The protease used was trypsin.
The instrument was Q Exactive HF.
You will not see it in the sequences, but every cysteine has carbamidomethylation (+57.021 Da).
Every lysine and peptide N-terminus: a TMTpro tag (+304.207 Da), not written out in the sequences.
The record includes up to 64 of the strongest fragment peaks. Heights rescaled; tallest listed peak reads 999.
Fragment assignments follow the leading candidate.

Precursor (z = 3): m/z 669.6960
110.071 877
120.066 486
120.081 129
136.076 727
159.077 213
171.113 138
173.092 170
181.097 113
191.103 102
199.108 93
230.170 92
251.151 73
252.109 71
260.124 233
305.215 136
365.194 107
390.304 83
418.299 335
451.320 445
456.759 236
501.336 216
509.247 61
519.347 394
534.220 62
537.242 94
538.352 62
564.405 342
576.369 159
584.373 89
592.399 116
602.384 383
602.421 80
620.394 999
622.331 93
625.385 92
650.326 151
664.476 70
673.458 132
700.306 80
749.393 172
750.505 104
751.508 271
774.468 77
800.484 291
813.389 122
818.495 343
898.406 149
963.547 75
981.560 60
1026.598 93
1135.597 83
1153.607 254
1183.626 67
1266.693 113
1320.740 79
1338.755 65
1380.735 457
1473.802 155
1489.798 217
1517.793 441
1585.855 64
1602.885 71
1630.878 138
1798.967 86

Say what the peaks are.
ion	m/z
Imm-H	110.071
y1+	120.066
Imm-Y	136.076
internal SA	159.077
internal TP-CO	171.113
y2-H2O+	173.092
internal TP-H2O	181.097
y2+	191.103
internal TP	199.108
internal HL	251.151
internal NH	252.109
y3-H2O+	260.124
tag ion	305.215
internal LNH	365.194
a1+	390.304
b1+	418.299
b2-H2O+	501.336
b2+	519.347
internal PTYGD	534.220
a3+	592.399
b3-H2O+	602.384
b3+	620.394
b5-H2O+	800.484
b5+	818.495
b6-H2O+	963.547
b6+	981.560
b8-H2O+	1135.597
b8+	1153.607
b9+	1266.693
b10+	1380.735
a11+	1489.798
b11+	1517.793
a12+	1602.885
b12+	1630.878
b14-H2O+	1798.967

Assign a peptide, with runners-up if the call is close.
LTTPTYGDLNHLVSAT - high, 99%